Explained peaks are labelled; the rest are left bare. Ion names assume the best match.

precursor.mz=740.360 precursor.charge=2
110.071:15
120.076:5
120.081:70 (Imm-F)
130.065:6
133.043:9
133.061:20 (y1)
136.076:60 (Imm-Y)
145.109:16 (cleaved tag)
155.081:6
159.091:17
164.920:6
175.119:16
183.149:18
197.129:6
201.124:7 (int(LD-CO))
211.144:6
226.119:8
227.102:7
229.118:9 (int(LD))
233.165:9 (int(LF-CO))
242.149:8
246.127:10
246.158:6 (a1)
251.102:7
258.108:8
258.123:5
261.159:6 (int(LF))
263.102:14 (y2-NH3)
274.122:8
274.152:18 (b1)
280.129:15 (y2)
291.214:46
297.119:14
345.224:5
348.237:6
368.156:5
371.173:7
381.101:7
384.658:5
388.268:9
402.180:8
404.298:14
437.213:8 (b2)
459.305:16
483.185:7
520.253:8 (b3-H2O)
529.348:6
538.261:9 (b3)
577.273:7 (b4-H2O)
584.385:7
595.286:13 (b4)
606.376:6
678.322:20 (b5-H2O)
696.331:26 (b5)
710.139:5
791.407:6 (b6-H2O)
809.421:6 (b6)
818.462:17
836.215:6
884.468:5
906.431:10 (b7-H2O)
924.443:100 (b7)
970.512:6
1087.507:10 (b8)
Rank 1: (+144.10)-EYTGTLDYLFN, probability 99%
Formula: C66[13C]3H98N13[15N]O22
Calculated mass: 1478.7051 Da
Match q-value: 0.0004
Protein: Maestro heat-like repeat-containing protein family member 2B (Mroh2b, Q7M6Y6)
Protein's organism: Mus musculus
Measured neutral mass: 1478.705 Da
Termini: one end was not made by the enzyme
Residues whose order the peaks leave open: none

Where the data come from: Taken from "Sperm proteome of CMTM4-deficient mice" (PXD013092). The sample comes from Mus musculus. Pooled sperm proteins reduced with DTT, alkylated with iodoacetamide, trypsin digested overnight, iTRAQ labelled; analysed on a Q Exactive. Experimental condition: material: sperm; itraq mix: Cmtm4 knockout and wild type. The enzyme used for digestion was trypsin. Analysis was carried out on Q Exactive.